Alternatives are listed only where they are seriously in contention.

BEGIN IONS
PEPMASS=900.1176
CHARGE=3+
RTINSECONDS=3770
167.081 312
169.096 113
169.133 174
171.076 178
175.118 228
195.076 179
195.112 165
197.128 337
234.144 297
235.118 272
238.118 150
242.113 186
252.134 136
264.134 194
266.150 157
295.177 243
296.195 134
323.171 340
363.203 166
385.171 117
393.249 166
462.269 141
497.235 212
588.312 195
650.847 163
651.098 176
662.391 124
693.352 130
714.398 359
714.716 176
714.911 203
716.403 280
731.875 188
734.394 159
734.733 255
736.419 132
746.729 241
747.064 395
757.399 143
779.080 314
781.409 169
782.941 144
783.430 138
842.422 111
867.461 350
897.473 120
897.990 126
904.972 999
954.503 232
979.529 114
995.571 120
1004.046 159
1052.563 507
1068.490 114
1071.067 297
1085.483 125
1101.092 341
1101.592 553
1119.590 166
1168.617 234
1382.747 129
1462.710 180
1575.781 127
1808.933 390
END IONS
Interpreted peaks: 171.076 b2-H2O, 234.144 y2, 242.113 b3-H2O, 296.195 internal PVV, 385.171 internal PSAE, 393.249 internal PPVV, 497.235 b6-H3PO4, 693.352 b8-H3PO4, 867.461 p-H3PO4+++, 904.972 y16++, 954.503 y17++, 1004.046 y18++, 1052.563 y19++, 1101.092 y20++, 1101.592 y20++ iso1, 1808.933 y16
Best hit: TSAAS[Phospho]PPVVPSAEQPRPIVEEELSK 40%; TS[Phospho]AASPPVVPSAEQPRPIVEEELSK 30%; T[Phospho]SAASPPVVPSAEQPRPIVEEELSK 20%
Localization is not certain.
Protein: Protein phosphatase inhibitor 2 (Ppp1r2, Q9DCL8)
Protein positions: 19-43
Measured neutral mass: 2697.331 Da

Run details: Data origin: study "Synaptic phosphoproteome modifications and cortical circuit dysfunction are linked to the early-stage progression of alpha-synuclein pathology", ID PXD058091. The sample under study is from Mus musculus. Conditions of this sample: strain: C57; material: sensorimotor cortex homogenate; treatment: alpha-synuclein preformed fibrils; time: 3 months post-injection; extract: phosphopeptide enrichment (PolyMAC). The peptides result from digestion with trypsin. Measured on Orbitrap Fusion Lumos (HCD).